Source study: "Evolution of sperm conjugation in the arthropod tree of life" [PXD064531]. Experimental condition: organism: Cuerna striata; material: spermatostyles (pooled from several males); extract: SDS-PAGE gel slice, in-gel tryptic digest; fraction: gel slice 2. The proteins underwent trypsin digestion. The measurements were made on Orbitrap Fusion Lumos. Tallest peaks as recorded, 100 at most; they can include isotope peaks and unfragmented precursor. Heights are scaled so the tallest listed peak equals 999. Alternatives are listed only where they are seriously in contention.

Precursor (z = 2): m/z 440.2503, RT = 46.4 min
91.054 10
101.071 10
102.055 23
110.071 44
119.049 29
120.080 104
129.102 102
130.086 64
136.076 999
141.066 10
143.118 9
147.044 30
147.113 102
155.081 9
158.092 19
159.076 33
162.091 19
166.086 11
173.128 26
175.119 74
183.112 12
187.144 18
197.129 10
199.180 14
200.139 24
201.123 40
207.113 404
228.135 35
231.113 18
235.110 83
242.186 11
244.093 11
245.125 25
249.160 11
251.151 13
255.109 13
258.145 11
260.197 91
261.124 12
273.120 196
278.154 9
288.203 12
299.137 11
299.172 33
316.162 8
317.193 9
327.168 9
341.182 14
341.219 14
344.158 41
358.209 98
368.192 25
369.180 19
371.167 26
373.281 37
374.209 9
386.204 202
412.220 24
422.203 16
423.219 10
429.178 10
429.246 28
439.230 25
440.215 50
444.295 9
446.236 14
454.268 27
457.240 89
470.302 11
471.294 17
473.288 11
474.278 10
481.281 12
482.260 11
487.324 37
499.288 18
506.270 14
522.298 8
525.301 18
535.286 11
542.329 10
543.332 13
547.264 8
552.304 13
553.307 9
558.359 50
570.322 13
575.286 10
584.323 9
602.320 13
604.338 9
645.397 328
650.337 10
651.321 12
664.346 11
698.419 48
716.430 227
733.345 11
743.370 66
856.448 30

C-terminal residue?
K, lysine.

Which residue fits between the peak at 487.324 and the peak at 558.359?
The gap is 71.035, which matches alanine (A), residue mass 71.037.

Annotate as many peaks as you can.
147.11 (y1 +K), 260.20 (y2 +I), 373.28 (y3 +L), 487.32 (y4 +N), 558.36 (y5 +A), 645.40 (y6 +S), 716.43 (y7 +A), 235.11 (b2 +YA), 129.10 (y1-H2O), 130.09 (y1-NH3), 242.19 (y2-H2O), 470.30 (y4-NH3), 698.42 (y7-H2O), 207.11 (a2), 141.07 (int(AS-H2O)), 159.08 (int(AS)), 200.14 (int(NL-CO)), 228.14 (int(NL)), 255.11 (int(SAN-H2O)), 273.12 (int(SAN)), 299.17 (int(ANL)), 341.22 (int(NLI)), 344.16 (int(ASAN)), 386.20 (int(SANL)), 136.08 (imm. Y)

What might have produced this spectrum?
YASANLIK (secure)

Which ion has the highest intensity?
Assignment for m/z 136.076: imm. Y, i.e. the immonium ion of tyrosine.